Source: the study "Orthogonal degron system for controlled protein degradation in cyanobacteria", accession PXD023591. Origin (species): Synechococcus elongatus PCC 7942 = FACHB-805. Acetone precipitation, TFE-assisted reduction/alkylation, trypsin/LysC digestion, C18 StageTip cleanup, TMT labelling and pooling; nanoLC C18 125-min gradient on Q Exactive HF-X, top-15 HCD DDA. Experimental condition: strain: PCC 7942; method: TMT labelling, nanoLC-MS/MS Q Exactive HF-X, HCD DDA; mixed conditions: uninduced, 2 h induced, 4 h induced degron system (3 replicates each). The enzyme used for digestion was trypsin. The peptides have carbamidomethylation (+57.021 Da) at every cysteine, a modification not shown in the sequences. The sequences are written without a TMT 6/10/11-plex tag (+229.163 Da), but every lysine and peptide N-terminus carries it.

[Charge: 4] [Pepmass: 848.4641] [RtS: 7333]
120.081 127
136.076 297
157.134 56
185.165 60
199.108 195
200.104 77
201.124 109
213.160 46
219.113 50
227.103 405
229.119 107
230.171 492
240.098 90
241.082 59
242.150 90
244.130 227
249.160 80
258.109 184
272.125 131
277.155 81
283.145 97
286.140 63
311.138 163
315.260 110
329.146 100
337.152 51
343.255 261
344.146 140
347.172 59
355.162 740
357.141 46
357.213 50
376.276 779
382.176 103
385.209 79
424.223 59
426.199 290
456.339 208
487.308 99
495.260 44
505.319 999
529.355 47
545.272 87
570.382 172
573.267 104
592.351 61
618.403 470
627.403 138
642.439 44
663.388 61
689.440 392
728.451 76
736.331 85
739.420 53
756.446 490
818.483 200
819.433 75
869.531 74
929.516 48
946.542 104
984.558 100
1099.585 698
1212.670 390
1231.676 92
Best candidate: ILNGELDDLPEQAFYLVGDIQEAIEK
Posterior probability: 99%
Mods: only the fixed ones
Formula: C148[13C]8H246N32[15N]2O49
Intensity explained: 93%
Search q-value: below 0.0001
Neutral mass: 3389.827 Da
Annotation: 120.08: F immonium, 136.08: Y immonium, 185.17: int. LV-CO, 199.11: int. PE-CO, 200.10: int. QA, 201.12: int. LD-CO, 213.16: int. LV, 219.11: int. AF, 227.10: int. PE, 229.12: int. LD, 230.17: cleaved tag, 240.10: int. EQ-H2O, 242.15: int. IQ, 249.16: int. YL-CO, 258.11: int. EQ, 272.13: int. VGD, 277.16: int. YL, 283.15: int. FY-CO, 286.14: int. GDI, 311.14: int. FY, 315.26: a1, 329.15: int. EQA, 337.15: int. PEQ-H2O, 343.26: b1, 344.15: int. LDD, 347.17: int. QAF, 355.16: int. PEQ, 376.28: y1, 382.18: int. AFY, 385.21: int. LVGD, 424.22: int. FYL, 426.20: int. PEQA, 456.34: b2, 487.31: y2-H2O, 495.26: int. AFYL, 505.32: y2, 570.38: b3, 573.27: int. PEQAF, 618.40: y3, 627.40: b4, 689.44: y4, 728.45: a5, 736.33: int. PEQAFY, 739.42: b5-NH3, 756.45: b5, 818.48: y5, 869.53: b6, 929.52: y6-NH3, 946.54: y6, 984.56: b7, 1099.59: b8, 1212.67: b9, 1231.68: y9